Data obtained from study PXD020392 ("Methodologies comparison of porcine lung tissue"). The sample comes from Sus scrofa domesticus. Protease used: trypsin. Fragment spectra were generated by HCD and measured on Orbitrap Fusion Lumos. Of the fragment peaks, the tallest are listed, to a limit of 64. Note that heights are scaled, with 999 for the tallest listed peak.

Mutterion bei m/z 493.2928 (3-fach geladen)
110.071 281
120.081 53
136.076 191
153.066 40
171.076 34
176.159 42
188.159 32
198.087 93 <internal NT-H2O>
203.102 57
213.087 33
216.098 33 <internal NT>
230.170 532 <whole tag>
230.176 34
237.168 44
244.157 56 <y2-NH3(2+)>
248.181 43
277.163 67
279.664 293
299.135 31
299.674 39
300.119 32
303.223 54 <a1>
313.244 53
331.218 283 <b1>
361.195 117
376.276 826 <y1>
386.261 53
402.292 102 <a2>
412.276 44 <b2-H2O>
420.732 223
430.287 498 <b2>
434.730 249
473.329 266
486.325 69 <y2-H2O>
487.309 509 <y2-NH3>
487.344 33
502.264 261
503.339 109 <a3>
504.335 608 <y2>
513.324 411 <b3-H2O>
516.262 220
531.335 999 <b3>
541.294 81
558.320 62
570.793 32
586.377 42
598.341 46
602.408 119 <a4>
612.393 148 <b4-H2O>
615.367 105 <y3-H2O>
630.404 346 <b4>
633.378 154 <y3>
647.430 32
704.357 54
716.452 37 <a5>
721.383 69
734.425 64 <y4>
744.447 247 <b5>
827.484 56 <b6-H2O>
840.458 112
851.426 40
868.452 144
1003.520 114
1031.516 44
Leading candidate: (tmt)-TVTVNTEQK(tmt)
Match probability: 0.99
Modified residues: a TMT 6/10/11-plex tag on the N-terminus and a TMT 6/10/11-plex tag on K9; Share of listed intensity explained: 64%; Bonds covered: 8 of 8; Neutral mass: 1476.857 Da; Order not shown by the fragments: none
Apparently also in the isolation window: (tmt)-RGDYFYHSENPK(tmt) (4+, m/z 493.51): y2 at 473.329, b3 at 558.320, b4 at 721.383, b5 at 868.452, b6 at 1031.516